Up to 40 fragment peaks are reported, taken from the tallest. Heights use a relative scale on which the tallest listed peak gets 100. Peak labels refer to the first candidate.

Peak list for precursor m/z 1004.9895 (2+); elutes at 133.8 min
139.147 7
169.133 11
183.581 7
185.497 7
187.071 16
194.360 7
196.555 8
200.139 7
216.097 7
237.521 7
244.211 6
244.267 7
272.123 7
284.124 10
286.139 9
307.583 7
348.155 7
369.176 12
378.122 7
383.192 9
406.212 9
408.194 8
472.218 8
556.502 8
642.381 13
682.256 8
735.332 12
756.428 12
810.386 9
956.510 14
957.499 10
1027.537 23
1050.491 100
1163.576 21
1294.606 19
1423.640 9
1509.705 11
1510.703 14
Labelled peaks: 406.212 -> y3 +C[Carbamidomethyl]VK, 735.332 -> y6 +EAE, 1050.491 -> y9 +PAF, 1163.576 -> y10 +I, 1294.606 -> y11 +M, 1509.705 -> y13 +SQ, 187.071 -> b2 +GE, 286.139 -> b3 +V, 369.176 -> b4-H2O, 216.097 -> SQ internal, 348.155 -> AFE internal, 1510.703 -> y13 isotope
Top hit: GEVTLSQMIPAFEAEC[Carbamidomethyl]VK (0.90)
PTMs: carbamidomethylation on C16; Elemental formula: C87H141N21O29S2; Mass error: -0.1 ppm; Share of listed intensity explained: 50%; Cleavages seen: 8 of 17; Neutral mass: 2007.964 Da

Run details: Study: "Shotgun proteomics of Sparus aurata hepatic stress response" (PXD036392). Sample from Sparus aurata. Experimental condition: material: liver; trial: net handling; time: 45 days. The digesting enzyme was trypsin. Acquired on Q Exactive.